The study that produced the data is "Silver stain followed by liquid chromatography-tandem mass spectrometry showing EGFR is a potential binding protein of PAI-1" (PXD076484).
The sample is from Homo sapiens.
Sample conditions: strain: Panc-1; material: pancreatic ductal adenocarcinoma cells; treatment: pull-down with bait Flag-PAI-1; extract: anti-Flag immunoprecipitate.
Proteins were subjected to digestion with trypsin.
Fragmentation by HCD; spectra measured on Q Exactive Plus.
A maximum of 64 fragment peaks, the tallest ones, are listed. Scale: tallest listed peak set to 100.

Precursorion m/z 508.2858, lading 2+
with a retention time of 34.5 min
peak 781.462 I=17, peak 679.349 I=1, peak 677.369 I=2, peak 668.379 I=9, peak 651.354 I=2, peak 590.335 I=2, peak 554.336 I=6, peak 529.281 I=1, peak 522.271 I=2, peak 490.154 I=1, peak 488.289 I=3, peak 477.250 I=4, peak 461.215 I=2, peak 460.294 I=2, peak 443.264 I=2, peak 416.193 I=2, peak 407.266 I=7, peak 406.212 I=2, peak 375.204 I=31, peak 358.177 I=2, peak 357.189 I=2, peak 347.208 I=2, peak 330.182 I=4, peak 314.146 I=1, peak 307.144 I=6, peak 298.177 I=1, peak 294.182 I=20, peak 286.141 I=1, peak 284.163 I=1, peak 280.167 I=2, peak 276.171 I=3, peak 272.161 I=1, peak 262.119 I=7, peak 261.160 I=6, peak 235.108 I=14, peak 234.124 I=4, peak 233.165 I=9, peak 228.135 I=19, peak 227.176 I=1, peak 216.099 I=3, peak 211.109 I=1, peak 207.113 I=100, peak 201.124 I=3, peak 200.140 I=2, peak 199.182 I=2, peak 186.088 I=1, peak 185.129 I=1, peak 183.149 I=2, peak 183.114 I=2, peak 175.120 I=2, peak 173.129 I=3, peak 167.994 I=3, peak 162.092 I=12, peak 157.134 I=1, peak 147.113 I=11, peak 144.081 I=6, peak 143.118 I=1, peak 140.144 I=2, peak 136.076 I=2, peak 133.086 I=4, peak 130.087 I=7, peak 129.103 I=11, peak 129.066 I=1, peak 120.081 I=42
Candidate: SFLNFLFK
ID confidence: 99%
Calculated monoisotopic mass: 1014.5539 Da
Precursor error: +3.1 ppm
Intensity explained: 78%
Cleavages seen: 6 of 7
Peptide ends: one end was not made by the enzyme
Order not fixed by the main ion series: S1-F2
Identified fragments:
y1	147.11
y2	294.18
y3	407.27
y4	554.34
y5	668.38
y6	781.46
b2	235.11
y1-18	129.10
y1-17	130.09
y2-18	276.17
y5-17	651.35
b3-18	330.18
a2	207.11
int(LN-28)	200.14
int(LN)	228.14
int(FL-28)	233.17
int(NF-28)	234.12
int(FL)	261.16
int(NF)	262.12
int(FLN)	375.20
int(LNFL)	488.29
int(FLNF)	522.27
imm(F)	120.08